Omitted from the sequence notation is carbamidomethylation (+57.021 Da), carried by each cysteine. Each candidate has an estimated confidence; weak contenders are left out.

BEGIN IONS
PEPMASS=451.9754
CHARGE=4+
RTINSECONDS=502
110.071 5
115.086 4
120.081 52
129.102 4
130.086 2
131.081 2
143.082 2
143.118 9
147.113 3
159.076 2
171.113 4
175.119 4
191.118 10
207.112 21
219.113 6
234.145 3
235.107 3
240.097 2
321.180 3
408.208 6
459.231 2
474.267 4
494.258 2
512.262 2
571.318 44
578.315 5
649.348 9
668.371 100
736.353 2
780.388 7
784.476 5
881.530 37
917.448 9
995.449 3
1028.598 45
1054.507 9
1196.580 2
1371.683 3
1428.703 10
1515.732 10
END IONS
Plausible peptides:
1) FAASGGFLHHMAGLSSSK, 0.99
Formula: C80H121N23O23S
Theoretical neutral mass: 1803.8726 Da
Intensity explained: 34%
Backbone bonds with an ion: 13 of 17
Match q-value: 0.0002
Precursor neutral mass: 1803.872 Da
Residues whose order the peaks leave open: F1-A2, G6-L8, G13-L14
Fragment assignments: 120.081 [imm. F]; 1428.703 [y14]; 191.118 [a2]; 1515.732 [y15]; 917.448 [y9]; 649.348 [y7]; 1054.507 [y10]; 780.388 [y8]; 219.113 [b2]; 408.208 [y4]; 578.315 [y6]; 110.071 [imm. H]; 129.102 [y1-H2O]; 234.145 [y2]; 1371.683 [y13]; 147.113 [y1]; 321.180 [y3]; 459.231 [y9^2+]; 130.086 [y1-NH3]

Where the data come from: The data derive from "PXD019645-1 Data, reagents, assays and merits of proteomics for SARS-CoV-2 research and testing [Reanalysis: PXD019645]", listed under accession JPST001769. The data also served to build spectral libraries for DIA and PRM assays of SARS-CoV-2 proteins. Proteins were cut into peptides with trypsin. Acquisition instrument: Orbitrap Fusion Lumos.